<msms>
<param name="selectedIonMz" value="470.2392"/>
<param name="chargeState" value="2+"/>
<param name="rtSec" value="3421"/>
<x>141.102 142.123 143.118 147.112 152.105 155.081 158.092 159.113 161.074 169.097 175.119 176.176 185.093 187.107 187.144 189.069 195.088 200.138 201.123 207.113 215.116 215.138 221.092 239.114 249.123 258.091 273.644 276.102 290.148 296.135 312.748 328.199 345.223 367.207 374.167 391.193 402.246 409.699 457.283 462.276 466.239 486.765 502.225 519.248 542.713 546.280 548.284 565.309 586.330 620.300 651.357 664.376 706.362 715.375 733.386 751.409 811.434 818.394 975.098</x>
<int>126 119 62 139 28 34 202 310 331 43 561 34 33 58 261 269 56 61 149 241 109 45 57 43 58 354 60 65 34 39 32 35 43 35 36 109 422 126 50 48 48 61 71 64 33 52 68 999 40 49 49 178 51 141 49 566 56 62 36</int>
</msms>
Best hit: GMSVYGLGR
Reliability: 0.99
Elemental formula: C40H66N12O12S
Precursor mass error: -0.6 ppm
Matched intensity: 62%
Bonds covered: 6 of 8
Precursor neutral mass: 938.464 Da
Stretches of unproven order: G1-M2, L7-G8
Interpreted peaks: 175.119 (y1), 345.223 (y3), 402.246 (y4), 565.309 (y5), 664.376 (y6), 751.409 (y7), 189.069 (b2), 276.102 (b3), 158.092 (y1-NH3), 215.116 (y2-NH3), 328.199 (y3-NH3), 548.284 (y5-NH3), 367.207 (y7-H2O(2+)), 258.091 (b3-H2O), 161.074 (a2), 159.113 (int SV-CO), 169.097 (int SV-H2O), 187.107 (int SV), 221.092 (int YG)
Looks chimeric with: THGIHASNIVDLTQTDR, 4+, precursor 470.24. Ions: 239.114 (b2), 290.148 (y2), 296.135 (b3), 391.193 (y3), 519.248 (y4), 546.280 (b5), 620.300 (y5), 733.386 (y6), 818.394 (b8)

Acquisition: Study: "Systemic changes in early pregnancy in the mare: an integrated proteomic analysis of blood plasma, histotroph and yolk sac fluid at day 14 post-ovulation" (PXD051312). Sampled organism(s): Equus caballus. Digestion of the proteins employed trypsin. For these spectra the fragmentation method was HCD.